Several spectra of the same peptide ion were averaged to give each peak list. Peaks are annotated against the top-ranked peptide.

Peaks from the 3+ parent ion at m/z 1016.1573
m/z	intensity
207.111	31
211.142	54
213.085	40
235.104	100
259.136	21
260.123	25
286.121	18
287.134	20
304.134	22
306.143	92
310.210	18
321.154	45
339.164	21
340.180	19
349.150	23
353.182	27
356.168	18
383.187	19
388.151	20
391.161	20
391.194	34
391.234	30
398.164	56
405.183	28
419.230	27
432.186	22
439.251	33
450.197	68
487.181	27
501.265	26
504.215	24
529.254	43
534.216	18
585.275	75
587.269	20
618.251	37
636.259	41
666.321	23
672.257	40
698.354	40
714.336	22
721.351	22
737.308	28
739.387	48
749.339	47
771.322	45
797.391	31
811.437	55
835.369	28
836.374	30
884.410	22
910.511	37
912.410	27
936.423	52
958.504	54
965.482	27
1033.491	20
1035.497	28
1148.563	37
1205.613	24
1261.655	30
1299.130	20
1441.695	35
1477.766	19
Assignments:
* 391.194 = y3
* 585.275 = y5
* 698.354 = y6
* 811.437 = y7
* 910.511 = y8
* 1441.695 = y12
* 721.351 = y12²⁺
* 1299.130 = y23²⁺
* 349.150 = b4
* 450.197 = b5
* 636.259 = b7
* 749.339 = b8
* 836.374 = b9
* 287.134 = y2-NH3
* 432.186 = b5-H2O
* 618.251 = b7-H2O
* 321.154 = a4
First choice: GGAYTGEISAEQ[+0.9840]LVDIGC[+57.0215]QWVILGHSER, probability 90%
Chemical formula: C132H204N36O45S
Matched intensity: 30%
Stretches of unproven order: G1-Y4, G6-E7, A10-I16, G17-W20, G24-H25, S26-R28

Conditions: Sample source (organism): Zea mays. Frag. method: CID.